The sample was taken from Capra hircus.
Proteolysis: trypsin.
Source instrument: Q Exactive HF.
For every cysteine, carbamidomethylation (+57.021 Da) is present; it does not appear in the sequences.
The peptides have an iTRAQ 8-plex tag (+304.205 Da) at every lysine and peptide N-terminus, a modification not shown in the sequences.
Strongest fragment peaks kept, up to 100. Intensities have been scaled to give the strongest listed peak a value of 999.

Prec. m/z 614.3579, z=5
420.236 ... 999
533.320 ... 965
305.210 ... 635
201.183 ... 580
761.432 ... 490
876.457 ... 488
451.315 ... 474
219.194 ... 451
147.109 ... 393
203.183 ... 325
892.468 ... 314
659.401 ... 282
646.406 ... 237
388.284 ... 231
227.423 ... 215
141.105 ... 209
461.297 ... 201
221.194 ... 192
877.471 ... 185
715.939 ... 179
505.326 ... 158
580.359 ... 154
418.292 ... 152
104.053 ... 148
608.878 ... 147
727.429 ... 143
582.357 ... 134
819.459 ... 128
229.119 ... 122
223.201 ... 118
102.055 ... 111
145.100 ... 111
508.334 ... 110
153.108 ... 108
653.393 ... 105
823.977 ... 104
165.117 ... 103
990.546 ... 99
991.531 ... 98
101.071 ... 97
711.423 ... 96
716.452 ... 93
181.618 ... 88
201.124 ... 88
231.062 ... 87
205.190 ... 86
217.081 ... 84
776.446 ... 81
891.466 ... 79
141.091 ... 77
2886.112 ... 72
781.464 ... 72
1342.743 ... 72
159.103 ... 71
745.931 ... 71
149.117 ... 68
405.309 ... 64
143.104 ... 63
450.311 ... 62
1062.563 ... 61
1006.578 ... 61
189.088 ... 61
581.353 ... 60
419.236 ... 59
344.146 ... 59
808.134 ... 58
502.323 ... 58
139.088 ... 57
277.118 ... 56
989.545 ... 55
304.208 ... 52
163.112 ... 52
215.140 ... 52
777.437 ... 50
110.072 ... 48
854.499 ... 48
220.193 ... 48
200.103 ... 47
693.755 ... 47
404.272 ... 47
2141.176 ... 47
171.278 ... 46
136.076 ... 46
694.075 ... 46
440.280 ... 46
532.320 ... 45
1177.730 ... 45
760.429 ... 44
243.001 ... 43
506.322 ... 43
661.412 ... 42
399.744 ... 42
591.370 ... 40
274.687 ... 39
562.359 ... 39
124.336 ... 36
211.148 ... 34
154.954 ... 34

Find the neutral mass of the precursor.
First m/z − 1.00728, then × 5: 3066.753 Da.

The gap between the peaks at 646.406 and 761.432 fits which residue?
Subtraction gives 115.026, which matches the residue mass of aspartate (D) (115.027).

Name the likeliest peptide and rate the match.
DLLDDLKSELTGKFEK (90%)

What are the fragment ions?
ion	m/z
Imm-E	102.055
tag ion	305.210
int. LDD	344.146
b1	420.236
y1	451.315
a2	505.326
b2	533.320
y2	580.359
y5++	608.878
b3	646.406
y6++	659.401
int. DLK	661.412
y10+++	693.755
b7++	711.423
y7++	715.939
y3	727.429
b8-H2O++	745.931
b4	761.432
int. DDLK	776.446
y13+++	808.134
b9++	819.459
y9++	823.977
b5	876.457
b6	989.545

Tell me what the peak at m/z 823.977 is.
The ion y9++ gives the peak at m/z 823.977; it corresponds to the last 9 residues (SELTGKFEK), charge 2+.

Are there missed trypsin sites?
The sequence shows 2: after K7 and K13.

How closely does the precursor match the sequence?
With a calculated m/z of 614.3650, the error comes to -11.6 ppm.